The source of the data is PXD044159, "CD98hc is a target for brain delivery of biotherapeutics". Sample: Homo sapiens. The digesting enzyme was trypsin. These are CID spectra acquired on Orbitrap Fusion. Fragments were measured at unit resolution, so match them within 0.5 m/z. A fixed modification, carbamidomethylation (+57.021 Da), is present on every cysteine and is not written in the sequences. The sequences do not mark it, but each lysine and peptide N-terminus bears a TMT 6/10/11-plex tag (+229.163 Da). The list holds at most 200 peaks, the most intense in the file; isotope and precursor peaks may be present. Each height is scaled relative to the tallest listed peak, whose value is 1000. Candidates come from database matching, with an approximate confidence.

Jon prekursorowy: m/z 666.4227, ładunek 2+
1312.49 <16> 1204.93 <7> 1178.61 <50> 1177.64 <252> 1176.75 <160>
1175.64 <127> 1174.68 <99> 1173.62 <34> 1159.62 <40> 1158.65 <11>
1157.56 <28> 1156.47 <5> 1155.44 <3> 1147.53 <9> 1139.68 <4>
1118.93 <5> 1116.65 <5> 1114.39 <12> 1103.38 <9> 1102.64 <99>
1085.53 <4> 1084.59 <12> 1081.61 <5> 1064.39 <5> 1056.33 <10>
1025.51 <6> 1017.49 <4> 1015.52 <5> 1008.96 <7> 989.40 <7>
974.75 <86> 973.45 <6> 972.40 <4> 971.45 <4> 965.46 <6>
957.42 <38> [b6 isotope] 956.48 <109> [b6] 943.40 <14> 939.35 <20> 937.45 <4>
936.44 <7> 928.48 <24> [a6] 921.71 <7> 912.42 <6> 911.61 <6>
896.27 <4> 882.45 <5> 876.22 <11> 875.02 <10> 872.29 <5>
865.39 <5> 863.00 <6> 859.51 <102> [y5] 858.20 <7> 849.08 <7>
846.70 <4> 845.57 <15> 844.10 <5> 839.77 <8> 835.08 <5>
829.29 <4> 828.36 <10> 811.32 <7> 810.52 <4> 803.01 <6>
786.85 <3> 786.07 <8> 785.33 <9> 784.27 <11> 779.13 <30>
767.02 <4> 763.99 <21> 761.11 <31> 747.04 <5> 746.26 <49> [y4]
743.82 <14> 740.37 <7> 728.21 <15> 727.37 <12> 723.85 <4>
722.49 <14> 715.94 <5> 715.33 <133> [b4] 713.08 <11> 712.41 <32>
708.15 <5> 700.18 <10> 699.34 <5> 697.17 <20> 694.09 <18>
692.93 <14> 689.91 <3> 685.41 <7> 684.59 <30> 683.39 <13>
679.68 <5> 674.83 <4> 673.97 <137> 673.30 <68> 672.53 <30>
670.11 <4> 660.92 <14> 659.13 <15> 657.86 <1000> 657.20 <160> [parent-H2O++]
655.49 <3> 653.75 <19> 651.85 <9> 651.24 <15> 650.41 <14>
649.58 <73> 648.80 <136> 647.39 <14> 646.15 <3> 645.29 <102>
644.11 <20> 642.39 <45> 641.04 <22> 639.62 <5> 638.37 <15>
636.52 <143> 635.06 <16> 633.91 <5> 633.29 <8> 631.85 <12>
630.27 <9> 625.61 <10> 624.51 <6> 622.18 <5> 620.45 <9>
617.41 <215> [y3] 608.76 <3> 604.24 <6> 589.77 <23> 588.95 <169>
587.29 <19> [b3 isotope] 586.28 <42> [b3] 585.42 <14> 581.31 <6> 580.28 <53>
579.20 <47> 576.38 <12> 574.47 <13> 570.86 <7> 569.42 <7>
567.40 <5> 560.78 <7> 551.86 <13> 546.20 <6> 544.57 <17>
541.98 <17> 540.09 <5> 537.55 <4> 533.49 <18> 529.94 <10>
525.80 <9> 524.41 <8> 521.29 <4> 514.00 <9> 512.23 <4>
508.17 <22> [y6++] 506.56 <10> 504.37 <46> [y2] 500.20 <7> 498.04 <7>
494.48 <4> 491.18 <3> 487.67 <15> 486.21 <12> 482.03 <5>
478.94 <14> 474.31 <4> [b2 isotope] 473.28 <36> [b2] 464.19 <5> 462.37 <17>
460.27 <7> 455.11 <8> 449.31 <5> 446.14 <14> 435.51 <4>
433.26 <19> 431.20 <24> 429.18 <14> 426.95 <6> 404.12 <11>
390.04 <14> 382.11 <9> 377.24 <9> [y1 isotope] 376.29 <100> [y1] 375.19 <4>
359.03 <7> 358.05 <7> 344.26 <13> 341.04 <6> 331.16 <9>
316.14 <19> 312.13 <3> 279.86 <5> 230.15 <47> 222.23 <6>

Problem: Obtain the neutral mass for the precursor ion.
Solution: Applying (m/z − 1.00728) × 2 yields 1330.831 Da.

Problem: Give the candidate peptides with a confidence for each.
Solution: SRLELQK (99%)

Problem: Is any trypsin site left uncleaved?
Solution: 1 in total, after R2.

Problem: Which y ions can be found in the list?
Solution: y1, y2, y3, y4, y5 and y6.

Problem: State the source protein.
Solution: Structural maintenance of chromosomes protein 3 (SMC3, Q9UQE7), residues 674 to 680.

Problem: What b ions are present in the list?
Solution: b2, b3, b4 and b6.